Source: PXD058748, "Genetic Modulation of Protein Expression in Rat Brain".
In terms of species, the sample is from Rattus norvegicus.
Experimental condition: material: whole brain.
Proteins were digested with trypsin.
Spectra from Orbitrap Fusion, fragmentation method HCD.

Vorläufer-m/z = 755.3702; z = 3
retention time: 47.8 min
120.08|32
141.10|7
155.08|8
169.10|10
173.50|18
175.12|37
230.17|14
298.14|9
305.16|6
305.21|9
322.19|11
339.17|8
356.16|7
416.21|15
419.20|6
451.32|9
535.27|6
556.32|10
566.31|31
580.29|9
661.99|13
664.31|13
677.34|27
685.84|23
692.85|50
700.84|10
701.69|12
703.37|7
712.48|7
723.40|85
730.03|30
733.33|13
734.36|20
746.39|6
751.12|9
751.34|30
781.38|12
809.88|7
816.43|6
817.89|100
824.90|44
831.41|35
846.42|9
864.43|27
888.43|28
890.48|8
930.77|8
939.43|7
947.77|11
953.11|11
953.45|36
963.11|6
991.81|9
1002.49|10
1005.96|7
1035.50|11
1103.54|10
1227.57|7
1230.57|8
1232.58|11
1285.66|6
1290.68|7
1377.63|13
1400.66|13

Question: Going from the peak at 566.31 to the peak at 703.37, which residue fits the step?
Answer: The gap amounts to 137.06; the matching residue is histidine (H) at residue mass 137.06.

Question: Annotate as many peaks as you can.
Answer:
ion	m/z
y1 +R	175.12
y2 +F	322.19
y4 +PF	566.31
y5 +H	703.37
y8 +GQN	1002.49
y9 +T	1103.54
y10 +E	1232.58
y12 +PA	1400.66
y12^2	700.84
b2 +[TMTpro]-DD	535.27
b3 +E	664.31
b4 +S	751.34
b5 +L	864.43
y2-NH3	305.16
b4-H2O	733.33
b5-H2O	846.42
int(PAE)	298.14
F immonium	120.08
cleaved tag	305.21

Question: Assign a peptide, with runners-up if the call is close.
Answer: [TMTpro]-DDESLPAETGQNHPFFR
Assignment confidence: 99%

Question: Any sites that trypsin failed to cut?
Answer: Zero.

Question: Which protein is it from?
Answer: E3 ubiquitin-protein ligase UBR5 (Ubr5, Q62671), residues 1998 to 2014 (shared; other genes: 1).

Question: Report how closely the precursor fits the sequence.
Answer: Error in ppm: +2.5 (calculated m/z 755.3683).